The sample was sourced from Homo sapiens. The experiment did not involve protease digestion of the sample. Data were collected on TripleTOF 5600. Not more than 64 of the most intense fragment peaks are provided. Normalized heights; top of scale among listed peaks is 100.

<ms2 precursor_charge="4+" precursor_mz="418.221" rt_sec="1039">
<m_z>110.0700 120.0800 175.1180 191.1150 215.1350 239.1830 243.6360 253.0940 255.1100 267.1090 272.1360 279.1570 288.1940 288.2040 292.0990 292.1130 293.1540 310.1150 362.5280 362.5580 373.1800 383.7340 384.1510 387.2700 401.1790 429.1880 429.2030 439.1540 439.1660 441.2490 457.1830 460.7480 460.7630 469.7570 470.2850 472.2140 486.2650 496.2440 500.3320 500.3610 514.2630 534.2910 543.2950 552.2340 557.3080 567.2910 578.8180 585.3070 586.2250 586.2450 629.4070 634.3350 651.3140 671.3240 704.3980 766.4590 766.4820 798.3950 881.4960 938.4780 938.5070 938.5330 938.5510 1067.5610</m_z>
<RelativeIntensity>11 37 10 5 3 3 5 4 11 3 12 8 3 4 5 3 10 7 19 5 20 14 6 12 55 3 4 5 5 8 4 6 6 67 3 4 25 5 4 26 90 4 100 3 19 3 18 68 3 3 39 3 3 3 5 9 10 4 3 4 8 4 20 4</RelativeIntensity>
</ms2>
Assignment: DRELAFGDHELVIR, probability 99%
Modified residues: none
Elemental formula: C73H116N22O23
Calculated monoisotopic mass: 1668.8584 Da
Explained intensity: 84%
Cleavages seen: 12 of 13
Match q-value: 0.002
Source protein: Sodium/hydrogen exchanger 6 (SLC9A6, Q92581)
Neutral mass: 1668.855 Da
Stretches of unproven order: D1-R2
Fragment ions: H immonium (110.0700), F immonium (120.0800), y1 (175.1180), internal DH (253.0940), b2-NH3 (255.1100), internal HE (267.1090), b2 (272.1360), y2 (288.2040), b5^2 (293.1540), internal GDH (310.1150), y9^3 (362.5280), a3 (373.1800), y6^2 (383.7340), b3-NH3 (384.1510), y3 (387.2700), b3 (401.1790), y7^2 (441.2490), internal FGDH (457.1830), y8-H2O^2 (460.7480), y8^2 (469.7570), a4 (486.2650), b4-H2O (496.2440), y4 (500.3610), b4 (514.2630), y9-H2O^2 (534.2910), y9^2 (543.2950), a5 (557.3080), b5-H2O (567.2910), y10^2 (578.8180), b5 (585.3070), y5 (629.4070), y6 (766.4590), y7 (881.4960), y8 (938.5070), y9-H2O (1067.5610)